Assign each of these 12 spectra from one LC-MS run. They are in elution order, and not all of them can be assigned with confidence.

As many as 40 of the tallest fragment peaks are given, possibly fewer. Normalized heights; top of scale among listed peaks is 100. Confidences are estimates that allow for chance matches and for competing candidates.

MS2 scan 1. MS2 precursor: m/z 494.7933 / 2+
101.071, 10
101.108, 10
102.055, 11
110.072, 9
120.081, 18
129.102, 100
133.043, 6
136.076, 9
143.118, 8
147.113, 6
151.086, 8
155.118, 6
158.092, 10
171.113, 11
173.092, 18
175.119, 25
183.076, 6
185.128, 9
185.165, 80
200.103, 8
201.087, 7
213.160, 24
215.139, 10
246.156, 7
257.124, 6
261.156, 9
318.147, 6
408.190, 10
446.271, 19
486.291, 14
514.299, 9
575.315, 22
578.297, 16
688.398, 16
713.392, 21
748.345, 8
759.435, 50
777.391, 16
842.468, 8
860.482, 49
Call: KTALETIGR
Confidence in the match: 0.99
Explained intensity: 32%
Backbone bonds with an ion: 6 of 8
Organism: Synechococcus elongatus
Neutral mass: 987.572 Da
Residues whose order the peaks leave open: T6-G8
Peak labels: a1 at 101.108, immonium E at 102.055, y1-NH3 at 158.092, y1 at 175.119, y4 at 446.271, y5 at 575.315, y6 at 688.398, y7 at 759.435, y8-H2O at 842.468, y8 at 860.482

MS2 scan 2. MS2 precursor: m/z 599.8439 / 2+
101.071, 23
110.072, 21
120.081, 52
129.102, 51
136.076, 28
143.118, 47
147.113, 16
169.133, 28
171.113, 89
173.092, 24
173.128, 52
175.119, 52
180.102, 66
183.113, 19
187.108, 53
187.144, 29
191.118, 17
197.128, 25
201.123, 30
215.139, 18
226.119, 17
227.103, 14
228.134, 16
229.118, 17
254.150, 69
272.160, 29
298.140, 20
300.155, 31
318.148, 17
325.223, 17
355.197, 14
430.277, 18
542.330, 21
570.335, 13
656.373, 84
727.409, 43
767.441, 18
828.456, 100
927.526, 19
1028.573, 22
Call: VATVTAPEAIAR
Confidence in the match: 0.99
Explained intensity: 55%
Backbone bonds with an ion: 7 of 11
Organism: Synechococcus elongatus
Neutral mass: 1197.673 Da
Residues whose order the peaks leave open: V1-A2, P7-E8, A9-A11
Peak labels: a2 at 143.118, b2 at 171.113, AT internal at 173.092, TV-CO internal at 173.128, y1 at 175.119, TV-H2O internal at 183.113, TV internal at 201.123, PE internal at 227.103, b3-H2O at 254.150, b3 at 272.160, APE internal at 298.140, y4 at 430.277, y6 at 656.373, y7 at 727.409, y8 at 828.456, y9 at 927.526, y10 at 1028.573

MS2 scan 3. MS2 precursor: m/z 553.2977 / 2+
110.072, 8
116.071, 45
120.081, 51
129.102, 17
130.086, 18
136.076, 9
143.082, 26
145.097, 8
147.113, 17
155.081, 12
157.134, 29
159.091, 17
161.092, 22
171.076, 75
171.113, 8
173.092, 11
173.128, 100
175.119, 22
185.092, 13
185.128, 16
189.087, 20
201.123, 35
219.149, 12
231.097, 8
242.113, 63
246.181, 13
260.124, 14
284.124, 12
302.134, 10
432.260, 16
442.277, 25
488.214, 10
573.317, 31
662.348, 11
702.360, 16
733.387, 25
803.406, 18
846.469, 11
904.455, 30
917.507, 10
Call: STAIATEWVK
Confidence in the match: 0.99
Explained intensity: 42%
Backbone bonds with an ion: 7 of 9
Organism: Synechococcus elongatus
Neutral mass: 1104.581 Da
Residues whose order the peaks leave open: S1-T2, T6-E7
Peak labels: y1-H2O at 129.102, y1-NH3 at 130.086, y1 at 147.113, immonium W at 159.091, a2 at 161.092, b2-H2O at 171.076, b2 at 189.087, b3-H2O at 242.113, y2 at 246.181, b3 at 260.124, ATE-H2O internal at 284.124, ATE internal at 302.134, y3 at 432.260, ATEW internal at 488.214, y5 at 662.348, y6 at 733.387, y7 at 846.469, y8 at 917.507

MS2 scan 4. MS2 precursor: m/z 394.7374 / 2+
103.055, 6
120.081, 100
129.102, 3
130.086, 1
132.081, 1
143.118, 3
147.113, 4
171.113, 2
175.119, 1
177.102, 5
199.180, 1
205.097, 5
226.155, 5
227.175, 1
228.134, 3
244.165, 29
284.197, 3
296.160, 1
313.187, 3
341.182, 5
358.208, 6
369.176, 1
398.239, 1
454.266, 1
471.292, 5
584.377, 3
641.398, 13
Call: FGLLNPK
Confidence in the match: 0.99
Explained intensity: 93%
Backbone bonds with an ion: 6 of 6
Neutral mass: 787.460 Da
Residues whose order the peaks leave open: none
Peak labels: immonium F at 120.081, y1-H2O at 129.102, y1-NH3 at 130.086, GL-CO internal at 143.118, y1 at 147.113, GL internal at 171.113, a2 at 177.102, LL-CO internal at 199.180, b2 at 205.097, y2-H2O at 226.155, LL internal at 227.175, LN internal at 228.134, y2 at 244.165, GLL internal at 284.197, y3-NH3 at 341.182, y3 at 358.208, GLLN internal at 398.239, y4-NH3 at 454.266, y4 at 471.292, y5 at 584.377, y6 at 641.398

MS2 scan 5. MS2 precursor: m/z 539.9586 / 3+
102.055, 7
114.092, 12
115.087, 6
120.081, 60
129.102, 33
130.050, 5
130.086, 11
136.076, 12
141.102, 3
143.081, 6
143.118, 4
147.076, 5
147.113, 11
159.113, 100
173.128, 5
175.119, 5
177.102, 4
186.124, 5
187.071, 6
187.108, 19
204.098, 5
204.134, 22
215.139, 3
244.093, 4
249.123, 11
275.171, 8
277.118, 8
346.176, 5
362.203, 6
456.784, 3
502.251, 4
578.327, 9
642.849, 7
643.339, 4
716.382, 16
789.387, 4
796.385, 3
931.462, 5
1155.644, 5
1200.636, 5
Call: SVFENEIRPALSAGK
Confidence in the match: 0.99
Explained intensity: 76%
Backbone bonds with an ion: 8 of 14
Neutral mass: 1616.854 Da
Residues whose order the peaks leave open: S1-V2, N5-E6, I7-L11
Peak labels: immonium E at 102.055, immonium F at 120.081, y1-H2O at 129.102, y1-NH3 at 130.086, y1 at 147.113, a2 at 159.113, y2-H2O at 186.124, b2 at 187.108, y2 at 204.134, EN internal at 244.093, FE-CO internal at 249.123, y3 at 275.171, FE internal at 277.118, y4 at 362.203, y9++ at 456.784, y11++ at 578.327, y12++ at 642.849, y13++ at 716.382, y11 at 1155.644

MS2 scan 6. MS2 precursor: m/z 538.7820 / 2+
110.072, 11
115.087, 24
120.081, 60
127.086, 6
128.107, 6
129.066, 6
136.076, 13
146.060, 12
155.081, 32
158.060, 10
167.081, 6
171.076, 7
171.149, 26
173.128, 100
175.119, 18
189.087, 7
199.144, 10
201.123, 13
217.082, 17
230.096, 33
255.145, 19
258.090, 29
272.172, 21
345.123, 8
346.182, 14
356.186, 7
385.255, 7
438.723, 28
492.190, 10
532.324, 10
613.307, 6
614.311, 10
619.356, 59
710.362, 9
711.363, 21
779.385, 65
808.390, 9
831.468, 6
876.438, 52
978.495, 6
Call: SLPC[+57.0215]SFLPR
Confidence in the match: 0.99
Explained intensity: 65%
Backbone bonds with an ion: 7 of 8
Organism: Synechococcus elongatus
Neutral mass: 1075.549 Da
Residues whose order the peaks leave open: S1-L2
Peak labels: immonium F at 120.081, a2 at 173.128, y1 at 175.119, b2 at 201.123, PC[+57.0215]-CO internal at 230.096, y2-NH3 at 255.145, PC[+57.0215] internal at 258.090, y2 at 272.172, PC[+57.0215]S internal at 345.123, y3 at 385.255, y7++ at 438.723, PC[+57.0215]SF internal at 492.190, y4 at 532.324, y5 at 619.356, y6 at 779.385, y7 at 876.438

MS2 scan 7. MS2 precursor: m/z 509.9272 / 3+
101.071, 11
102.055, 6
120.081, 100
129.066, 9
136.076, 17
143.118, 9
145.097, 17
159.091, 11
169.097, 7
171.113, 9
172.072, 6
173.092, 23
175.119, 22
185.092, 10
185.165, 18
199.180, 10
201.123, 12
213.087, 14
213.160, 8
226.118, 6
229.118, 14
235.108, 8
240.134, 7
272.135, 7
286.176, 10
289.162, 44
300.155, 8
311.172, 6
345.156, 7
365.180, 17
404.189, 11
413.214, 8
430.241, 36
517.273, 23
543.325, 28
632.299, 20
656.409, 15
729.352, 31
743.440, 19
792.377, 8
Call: TAIVEAVDPDLDNR
Confidence in the match: 0.99
Explained intensity: 37%
Backbone bonds with an ion: 8 of 13
Organism: Synechococcus elongatus
Neutral mass: 1526.760 Da
Residues whose order the peaks leave open: T1-A2, V4-D8
Peak labels: immonium E at 102.055, a2 at 145.097, b2 at 173.092, y1 at 175.119, y2-NH3 at 272.135, b3 at 286.176, y2 at 289.162, VEA internal at 300.155, y6++ at 365.180, y3 at 404.189, y4 at 517.273, y5 at 632.299, y6 at 729.352

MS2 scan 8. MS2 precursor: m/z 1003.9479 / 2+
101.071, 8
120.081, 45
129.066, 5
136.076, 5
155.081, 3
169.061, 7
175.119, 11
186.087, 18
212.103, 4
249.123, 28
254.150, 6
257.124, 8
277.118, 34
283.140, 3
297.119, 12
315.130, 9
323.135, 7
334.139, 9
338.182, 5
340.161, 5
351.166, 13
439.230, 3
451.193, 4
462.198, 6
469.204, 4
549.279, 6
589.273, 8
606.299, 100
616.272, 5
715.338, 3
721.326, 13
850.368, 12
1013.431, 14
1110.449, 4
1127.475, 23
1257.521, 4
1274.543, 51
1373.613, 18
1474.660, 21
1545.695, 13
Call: FEGQATVFNYEDGPNYR
Confidence in the match: 0.99
Explained intensity: 90%
Backbone bonds with an ion: 14 of 16
Neutral mass: 2005.881 Da
Residues whose order the peaks leave open: F1-E2, P14-N15
Peak labels: immonium Q at 101.071, immonium F at 120.081, immonium Y at 136.076, GP internal at 155.081, y1 at 175.119, GQ internal at 186.087, PN internal at 212.103, a2 at 249.123, GQA internal at 257.124, b2 at 277.118, EGQ-H2O internal at 297.119, EGQ internal at 315.130, b3 at 334.139, y2 at 338.182, b4 at 462.198, y4 at 549.279, y5-NH3 at 589.273, y5 at 606.299, b6-H2O at 616.272, b7-H2O at 715.338, y6 at 721.326, y7 at 850.368, y8 at 1013.431, y9-NH3 at 1110.449, y9 at 1127.475, y10-NH3 at 1257.521, y10 at 1274.543, y11 at 1373.613, y12 at 1474.660, y13 at 1545.695

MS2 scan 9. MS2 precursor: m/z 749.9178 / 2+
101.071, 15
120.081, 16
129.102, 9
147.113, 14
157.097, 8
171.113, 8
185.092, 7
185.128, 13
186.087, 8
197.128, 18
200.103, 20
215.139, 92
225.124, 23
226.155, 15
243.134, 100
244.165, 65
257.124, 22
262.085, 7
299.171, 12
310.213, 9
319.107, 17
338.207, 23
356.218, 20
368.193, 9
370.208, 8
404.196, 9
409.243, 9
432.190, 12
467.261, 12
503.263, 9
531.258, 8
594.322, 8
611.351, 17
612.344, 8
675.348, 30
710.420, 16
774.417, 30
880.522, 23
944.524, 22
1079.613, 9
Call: ELIAQGIVGGGM[+15.9949]IPK
Confidence in the match: 0.99
Explained intensity: 85%
Backbone bonds with an ion: 7 of 14
Organism: Synechococcus elongatus
Neutral mass: 1497.821 Da
Residues whose order the peaks leave open: E1-L2, A4-Q5, G6-I7, G9-I13
Peak labels: immonium Q at 101.071, y1-H2O at 129.102, y1 at 147.113, VG internal at 157.097, GI internal at 171.113, IA internal at 185.128, QG internal at 186.087, AQ internal at 200.103, a2 at 215.139, b2-H2O at 225.124, y2-H2O at 226.155, b2 at 243.134, y2 at 244.165, AQG internal at 257.124, GGM[+15.9949] internal at 262.085, QGI internal at 299.171, GGGM[+15.9949] internal at 319.107, b3-H2O at 338.207, b3 at 356.218, IAQG internal at 370.208, b4-H2O at 409.243, b6-H2O at 594.322, y7-CH4SO at 611.351, y7 at 675.348, y8-CH4SO at 710.420, y8 at 774.417, y10-CH4SO at 880.522, y10 at 944.524, y12-CH4SO at 1079.613

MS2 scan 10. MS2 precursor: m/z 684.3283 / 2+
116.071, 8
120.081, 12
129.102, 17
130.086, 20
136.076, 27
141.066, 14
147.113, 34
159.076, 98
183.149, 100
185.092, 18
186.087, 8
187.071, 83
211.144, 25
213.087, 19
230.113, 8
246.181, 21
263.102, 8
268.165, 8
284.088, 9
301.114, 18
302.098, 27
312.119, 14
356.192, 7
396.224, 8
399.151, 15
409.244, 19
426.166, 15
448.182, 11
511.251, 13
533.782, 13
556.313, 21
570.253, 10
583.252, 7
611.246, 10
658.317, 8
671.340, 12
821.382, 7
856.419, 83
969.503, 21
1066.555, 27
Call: DADPIGQDFYVK
Confidence in the match: 0.99
Explained intensity: 91%
Backbone bonds with an ion: 9 of 11
Organism: Synechococcus elongatus
Neutral mass: 1366.642 Da
Residues whose order the peaks leave open: D1-A2, G6-Q7
Peak labels: immonium F at 120.081, y1-H2O at 129.102, y1-NH3 at 130.086, immonium Y at 136.076, y1 at 147.113, a2 at 159.076, PI-CO internal at 183.149, DP-CO internal at 185.092, GQ internal at 186.087, b2 at 187.071, PI internal at 211.144, DP internal at 213.087, y2 at 246.181, DF internal at 263.102, PIG internal at 268.165, b3-H2O at 284.088, GQD internal at 301.114, b3 at 302.098, PIGQ internal at 396.224, b4 at 399.151, y3 at 409.244, DFY internal at 426.166, GQDF internal at 448.182, PIGQD internal at 511.251, y9++ at 533.782, y4 at 556.313, PIGQDF internal at 658.317, y5 at 671.340, y7 at 856.419, y8 at 969.503, y9 at 1066.555

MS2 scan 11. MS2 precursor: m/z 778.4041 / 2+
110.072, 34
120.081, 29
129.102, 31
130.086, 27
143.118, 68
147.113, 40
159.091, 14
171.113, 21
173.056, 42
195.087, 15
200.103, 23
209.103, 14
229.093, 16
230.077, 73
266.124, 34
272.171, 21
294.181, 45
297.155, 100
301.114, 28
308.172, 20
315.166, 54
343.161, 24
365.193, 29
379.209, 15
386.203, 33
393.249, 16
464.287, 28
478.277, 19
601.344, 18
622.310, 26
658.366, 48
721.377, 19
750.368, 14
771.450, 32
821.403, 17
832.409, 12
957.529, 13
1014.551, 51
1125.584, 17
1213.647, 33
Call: GDGIAQGWLGHAVFK
Confidence in the match: 0.99
Explained intensity: 75%
Backbone bonds with an ion: 12 of 14
Organism: Synechococcus elongatus
Neutral mass: 1554.794 Da
Residues whose order the peaks leave open: G1-D2, A5-Q6
Peak labels: immonium H at 110.072, immonium F at 120.081, y1-H2O at 129.102, y1-NH3 at 130.086, GI-CO internal at 143.118, y1 at 147.113, immonium W at 159.091, GI internal at 171.113, b2 at 173.056, GH internal at 195.087, AQ internal at 200.103, HA internal at 209.103, b3 at 230.077, GHA internal at 266.124, y2 at 294.181, LGH internal at 308.172, a4 at 315.166, b4 at 343.161, GHAV internal at 365.193, LGHA internal at 379.209, y3 at 393.249, y4 at 464.287, y5 at 601.344, y6 at 658.366, y7 at 771.450, y8 at 957.529, y9 at 1014.551, y10-NH3 at 1125.584, y11 at 1213.647

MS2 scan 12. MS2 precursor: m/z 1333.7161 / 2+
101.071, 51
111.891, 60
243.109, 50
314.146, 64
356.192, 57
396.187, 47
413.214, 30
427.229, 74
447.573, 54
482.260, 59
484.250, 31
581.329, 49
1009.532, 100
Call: LNQAVAQNVAGYLTTLGANSVVSFTK
Confidence in the match: 0.60
Neutral mass: 2665.418 Da
Peak labels: immonium Q at 101.071, NQ internal at 243.109, NQA internal at 314.146, b3 at 356.192, NQAV internal at 413.214, b4 at 427.229, y4 at 482.260, y5 at 581.329, b10 at 1009.532

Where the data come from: The sample was sourced from Synechococcus elongatus PCC 7942 = FACHB-805. Digestion protease: trypsin. MS used: Q Exactive.